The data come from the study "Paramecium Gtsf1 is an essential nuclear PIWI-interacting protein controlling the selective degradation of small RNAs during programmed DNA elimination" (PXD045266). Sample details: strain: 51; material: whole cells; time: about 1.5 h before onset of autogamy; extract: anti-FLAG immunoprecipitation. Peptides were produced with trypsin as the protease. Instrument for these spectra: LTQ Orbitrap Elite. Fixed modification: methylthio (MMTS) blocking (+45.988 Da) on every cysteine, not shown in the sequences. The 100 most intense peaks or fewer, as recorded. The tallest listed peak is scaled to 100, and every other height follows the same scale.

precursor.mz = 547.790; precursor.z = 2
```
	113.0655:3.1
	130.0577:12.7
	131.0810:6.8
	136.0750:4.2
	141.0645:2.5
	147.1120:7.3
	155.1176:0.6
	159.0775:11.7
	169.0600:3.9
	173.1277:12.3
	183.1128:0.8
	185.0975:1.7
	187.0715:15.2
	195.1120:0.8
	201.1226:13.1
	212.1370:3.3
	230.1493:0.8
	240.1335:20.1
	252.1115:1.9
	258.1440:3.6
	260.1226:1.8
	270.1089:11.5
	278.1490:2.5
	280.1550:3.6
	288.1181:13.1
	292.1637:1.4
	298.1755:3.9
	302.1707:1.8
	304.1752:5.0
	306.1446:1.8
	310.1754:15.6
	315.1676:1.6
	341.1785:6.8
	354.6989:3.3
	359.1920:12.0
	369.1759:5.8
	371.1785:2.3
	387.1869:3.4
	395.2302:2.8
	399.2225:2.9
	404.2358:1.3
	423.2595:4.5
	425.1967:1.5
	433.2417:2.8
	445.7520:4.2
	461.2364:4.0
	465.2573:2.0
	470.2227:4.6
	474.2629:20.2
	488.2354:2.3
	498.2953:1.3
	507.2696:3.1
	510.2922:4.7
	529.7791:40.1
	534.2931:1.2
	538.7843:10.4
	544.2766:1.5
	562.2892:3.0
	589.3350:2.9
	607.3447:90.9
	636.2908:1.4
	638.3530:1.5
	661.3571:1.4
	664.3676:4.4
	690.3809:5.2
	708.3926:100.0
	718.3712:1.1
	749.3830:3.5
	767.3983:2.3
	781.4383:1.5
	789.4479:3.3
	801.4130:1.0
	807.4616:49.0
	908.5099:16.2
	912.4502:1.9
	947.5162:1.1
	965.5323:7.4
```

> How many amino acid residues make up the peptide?
Its length is 10 residues.

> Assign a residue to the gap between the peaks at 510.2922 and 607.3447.
The gap equals 97.0525 and corresponds to proline (P), which has a residue mass of 97.0528.

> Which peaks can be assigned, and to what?
147.1120: y1, 310.1754: y2, 423.2595: y3, 510.2922: y4, 607.3447: y5, 304.1752: y5^2, 708.3926: y6, 354.6989: y6^2, 807.4616: y7, 404.2358: y7^2, 908.5099: y8, 965.5323: y9, 187.0715: b2, 288.1181: b3, 387.1869: b4, 488.2354: b5, 292.1637: y2-18, 589.3350: y5-18, 690.3809: y6-18, 789.4479: y7-18, 395.2302: y7-18^2, 445.7520: y8-18^2, 947.5162: y9-18, 474.2629: y9-18^2, 169.0600: b2-18, 270.1089: b3-18, 369.1759: b4-18, 470.2227: b5-18, 767.3983: b8-18, 159.0775: a2, 260.1226: a3, 359.1920: a4, 538.7843: prec-18^2, 173.1277: TV-28 internal, 183.1128: TV-18 internal, 201.1226: TV internal, 240.1335: GTV-18 internal, 258.1440: GTV internal, 298.1755: VTP internal, 302.1707: TVT internal, 399.2225: TVTP internal, 461.2364: PSLY internal, 136.0750: imm Y

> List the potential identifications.
1. Q[+0.9840]GTVTPSLYK: firm